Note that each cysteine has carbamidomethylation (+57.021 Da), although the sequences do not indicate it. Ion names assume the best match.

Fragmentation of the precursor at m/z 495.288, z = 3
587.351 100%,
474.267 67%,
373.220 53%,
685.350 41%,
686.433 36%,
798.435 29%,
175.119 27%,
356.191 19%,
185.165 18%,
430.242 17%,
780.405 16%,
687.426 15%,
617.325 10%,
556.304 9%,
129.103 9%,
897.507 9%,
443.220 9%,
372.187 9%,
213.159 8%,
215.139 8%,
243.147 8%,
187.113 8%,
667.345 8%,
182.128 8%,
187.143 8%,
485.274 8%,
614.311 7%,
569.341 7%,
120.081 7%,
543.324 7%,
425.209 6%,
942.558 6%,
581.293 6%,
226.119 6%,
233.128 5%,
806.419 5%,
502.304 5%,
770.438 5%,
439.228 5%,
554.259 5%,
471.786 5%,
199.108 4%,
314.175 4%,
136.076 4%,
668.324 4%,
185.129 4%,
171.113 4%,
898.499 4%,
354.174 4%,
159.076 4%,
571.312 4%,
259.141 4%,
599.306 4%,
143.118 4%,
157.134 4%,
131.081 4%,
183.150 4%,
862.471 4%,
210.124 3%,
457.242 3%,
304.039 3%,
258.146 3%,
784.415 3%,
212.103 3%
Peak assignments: 157.134 (int(AL-CO)) | 171.113 (int(TP-CO)) | 175.119 (y(1)) | 185.129 (int(AL)) | 185.165 (int(LV-CO)) | 187.113 (y(3)++) | 187.143 (int(IT-CO)) | 199.108 (int(TP)) | 213.159 (int(LV)) | 215.139 (int(IT)) | 226.119 (b(2)-NH3) | 243.147 (b(2)) | 258.146 (int(KE)) | 259.141 (y(2)-NH3) | 354.174 (b(3)-H2O) | 356.191 (y(3)-NH3) | 372.187 (b(3)) | 373.220 (y(3)) | 457.242 (y(4)-NH3) | 474.267 (y(4)) | 485.274 (b(4)) | 569.341 (y(5)-H2O) | 587.351 (y(5)) | 614.311 (b(5)) | 667.345 (b(6)-H2O) | 668.324 (b(6)-NH3) | 685.350 (b(6)) | 770.438 (a(7)) | 798.435 (b(7)) | 897.507 (b(8))
Possible peptides:
1) NKEIEALVITPTR: very high, 99%
Mods: none | Bond coverage: 10 of 12 | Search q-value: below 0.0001 | Protein: ATP-dependent RNA helicase (deaD, A0AAI8QGY4) | Location: 83-95 | Organism: Helicobacter cinaedi | Measured neutral mass: 1482.842 Da | Order not fixed by the main ion series: N1-K2, P11-T12

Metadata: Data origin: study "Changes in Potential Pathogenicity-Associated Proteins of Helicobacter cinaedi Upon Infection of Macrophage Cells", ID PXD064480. Origin (species): Helicobacter cinaedi CCUG 18818 = ATCC BAA-847. Sample conditions: strain: ATCC BAA-847. The peptides result from digestion with trypsin. The instrument in this experiment was Q Exactive HF.